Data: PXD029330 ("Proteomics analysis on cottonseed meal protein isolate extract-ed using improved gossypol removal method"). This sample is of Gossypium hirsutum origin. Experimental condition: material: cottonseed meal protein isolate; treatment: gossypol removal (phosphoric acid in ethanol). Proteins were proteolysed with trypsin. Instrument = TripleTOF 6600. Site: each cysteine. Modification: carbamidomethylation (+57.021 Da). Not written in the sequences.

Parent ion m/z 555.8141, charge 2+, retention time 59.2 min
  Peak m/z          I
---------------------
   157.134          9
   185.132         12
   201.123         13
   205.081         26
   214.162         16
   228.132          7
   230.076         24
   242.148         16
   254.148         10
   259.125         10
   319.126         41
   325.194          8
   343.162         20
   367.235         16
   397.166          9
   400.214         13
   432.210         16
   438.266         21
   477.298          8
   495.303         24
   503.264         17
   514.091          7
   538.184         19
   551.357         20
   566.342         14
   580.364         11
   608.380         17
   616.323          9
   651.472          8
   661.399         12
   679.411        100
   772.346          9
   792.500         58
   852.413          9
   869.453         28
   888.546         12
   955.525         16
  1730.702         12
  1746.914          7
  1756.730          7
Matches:
  QLPGVLALNDA 0.99
PTMs: none | Chemical formula: C49H83N13O16 | Theoretical neutral mass: 1109.6081 Da | Error: +5.0 ppm | Intensity explained: 57% | Cleavages seen: 6 of 10 | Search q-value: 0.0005 | Residues the ladder does not order: Q1-L2, P3-V5, D10-A11
Fragment matches: 205.081 (y2), 228.132 (internal-LN), 230.076 (internal-ND), 242.148 (b2), 254.148 (internal-PGV), 319.126 (y3), 343.162 (internal-LND), 367.235 (internal-LPGV), 432.210 (y4), 551.357 (internal-PGVLAL), 608.380 (b6), 616.323 (y6), 661.399 (b7-H2O), 679.411 (b7), 792.500 (b8), 888.546 (b9-H2O)